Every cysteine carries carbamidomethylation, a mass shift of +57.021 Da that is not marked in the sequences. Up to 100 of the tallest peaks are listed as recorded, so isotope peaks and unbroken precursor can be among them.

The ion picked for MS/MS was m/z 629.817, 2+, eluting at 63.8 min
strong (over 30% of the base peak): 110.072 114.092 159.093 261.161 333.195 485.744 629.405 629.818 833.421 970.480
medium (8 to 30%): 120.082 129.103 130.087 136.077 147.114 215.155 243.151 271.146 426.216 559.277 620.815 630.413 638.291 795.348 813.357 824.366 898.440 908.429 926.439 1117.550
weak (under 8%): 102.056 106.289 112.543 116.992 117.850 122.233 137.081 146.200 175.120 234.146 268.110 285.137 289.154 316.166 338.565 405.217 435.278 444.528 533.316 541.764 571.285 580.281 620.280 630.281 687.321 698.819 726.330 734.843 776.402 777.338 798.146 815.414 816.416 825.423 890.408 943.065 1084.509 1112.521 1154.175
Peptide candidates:
1. (+42.01)-VFHGNESLWK (confident, 99%)
PTMs: acetylation on the N-terminus; Share of listed intensity explained: 77%; Bonds covered: 8 of 9; From protein: Dehydrogenase/reductase SDR family member 2, mitochondrial (DHRS2, Q13268); Position in protein: 225-234; Species: Homo sapiens; Measured neutral mass: 1257.619 Da; Order taken from the database: N5-E6
Explained peaks: 970.480 -> y8 | 485.744 -> y8(2+) | 629.818 -> precursor(2+) | 833.421 -> y7 | 159.093 -> imm. W | 110.072 -> imm. H | 261.161 -> a2 | 114.092 -> a1 | 333.195 -> y2 | 147.114 -> y1 | 620.815 -> precursor-H2O(2+) | 908.429 -> b8-H2O | 129.103 -> y1-H2O | 926.439 -> b8 | 271.146 -> b2-H2O | 559.277 -> y9(2+) | 813.357 -> b7 | 120.082 -> imm. F | 1117.550 -> y9 | 426.216 -> b3 | 130.087 -> y1-NH3 | 795.348 -> b7-H2O | 726.330 -> b6 | 776.402 -> y6 | 816.416 -> y7-H2O 13C | 815.414 -> y7-H2O | 285.137 -> int(FH) | 289.154 -> b2 | 533.316 -> y4 | 1112.521 -> b9 | 316.166 -> y2-NH3 | 102.056 -> imm. E

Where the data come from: Sample organism: Homo sapiens. Enzyme used for proteolysis: trypsin. Ion dissociation was performed by HCD.